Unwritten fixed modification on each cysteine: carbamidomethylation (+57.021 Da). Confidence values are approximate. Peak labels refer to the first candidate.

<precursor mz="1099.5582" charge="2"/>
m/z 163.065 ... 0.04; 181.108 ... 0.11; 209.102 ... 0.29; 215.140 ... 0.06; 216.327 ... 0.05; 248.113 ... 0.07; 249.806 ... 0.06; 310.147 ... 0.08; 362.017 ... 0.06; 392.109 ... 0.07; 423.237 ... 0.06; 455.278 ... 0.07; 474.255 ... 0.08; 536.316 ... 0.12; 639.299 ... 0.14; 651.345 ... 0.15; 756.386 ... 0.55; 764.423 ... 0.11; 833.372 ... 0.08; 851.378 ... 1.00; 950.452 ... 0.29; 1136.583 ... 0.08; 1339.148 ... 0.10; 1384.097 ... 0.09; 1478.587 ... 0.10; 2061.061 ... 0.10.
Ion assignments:
181.11 → a2
209.10 → b2
215.14 → int(TI)
310.15 → b3
423.24 → b4
536.32 → b5
639.30 → y5
651.35 → b6
764.42 → b7
833.37 → y7-H2O
851.38 → y7
950.45 → y8
2061.06 → y19
First choice: HATIIDIGENAIVPDDFTEK
P(correct): 90%
Monoisotopic mass: 2197.0903 Da; Error: +5.3 ppm; Matched intensity: 65%; Cleavages seen: 10 of 19; Protein match: SLC25A23S (MEDL_18831, A0A8S3RCR9); Position in protein: 165-184; Taxon: Mytilus edulis; Observed mass: 2197.102 Da

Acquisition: Species sampled: Mytilus edulis. Recorded for this sample: material: digestive gland mitochondria; extract: phosphoprotein enrichment; treatment: normoxic control. enzyme=trypsin. Spectra from Q Exactive.